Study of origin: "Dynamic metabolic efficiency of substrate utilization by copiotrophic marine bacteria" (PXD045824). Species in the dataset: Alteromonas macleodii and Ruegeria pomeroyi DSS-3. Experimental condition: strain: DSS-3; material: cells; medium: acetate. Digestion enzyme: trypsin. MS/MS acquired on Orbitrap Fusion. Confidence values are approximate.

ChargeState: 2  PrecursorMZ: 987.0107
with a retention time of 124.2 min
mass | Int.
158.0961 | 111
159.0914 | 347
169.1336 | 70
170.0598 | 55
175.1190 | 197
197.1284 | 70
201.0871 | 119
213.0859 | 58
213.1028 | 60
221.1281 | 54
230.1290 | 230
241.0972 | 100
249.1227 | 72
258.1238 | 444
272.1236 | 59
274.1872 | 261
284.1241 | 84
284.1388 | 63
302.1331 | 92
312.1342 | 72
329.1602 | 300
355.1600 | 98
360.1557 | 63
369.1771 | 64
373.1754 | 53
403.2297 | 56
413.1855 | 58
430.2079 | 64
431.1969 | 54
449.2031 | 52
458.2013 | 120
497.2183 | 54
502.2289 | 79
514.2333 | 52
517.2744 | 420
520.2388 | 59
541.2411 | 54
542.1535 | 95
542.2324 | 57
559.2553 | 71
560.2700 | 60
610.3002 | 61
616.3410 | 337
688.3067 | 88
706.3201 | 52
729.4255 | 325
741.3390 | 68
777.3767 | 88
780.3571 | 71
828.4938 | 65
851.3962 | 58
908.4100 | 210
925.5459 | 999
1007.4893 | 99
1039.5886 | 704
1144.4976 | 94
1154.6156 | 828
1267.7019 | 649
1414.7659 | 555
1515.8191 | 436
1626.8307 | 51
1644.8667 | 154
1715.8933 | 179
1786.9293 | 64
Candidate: WAAETFLDNPVLVNEVR
Match confidence: near certain, 99%
Molecular formula: C90H137N23O27
Calculated monoisotopic mass: 1972.0054 Da
Precursor error: +0.7 ppm
Protein: Purine nucleoside phosphorylase DeoD-type (deoD, Q5LXG0)
Protein positions: 27-43
Taxon: Ruegeria pomeroyi
Measured neutral mass: 1972.007 Da
Peak assignments: y1 +R 175.1190; y2 +V 274.1872; y3 +E 403.2297; y4 +N 517.2744; y5 +V 616.3410; y6 +L 729.4255; y7 +V 828.4938; y8 +P 925.5459; y9 +N 1039.5886; y10 +D 1154.6156; y11 +L 1267.7019; y12 +F 1414.7659; y13 +T 1515.8191; y14 +E 1644.8667; y15 +A 1715.8933; y16 +A 1786.9293; b2 +WA 258.1238; b3 +A 329.1602; b4 +E 458.2013; b5 +T 559.2553; b6 +F 706.3201; b5-H2O 541.2411; b6-H2O 688.3067; a2 230.1290; a4 430.2079; int(PV-CO) 169.1336; int(PV) 197.1284; int(AE) 201.0871; int(TF-CO) 221.1281; int(TF) 249.1227; int(AAE) 272.1236; int(AET-H2O) 284.1241; int(AET) 302.1331; int(AETF) 449.2031; immonium W 159.0914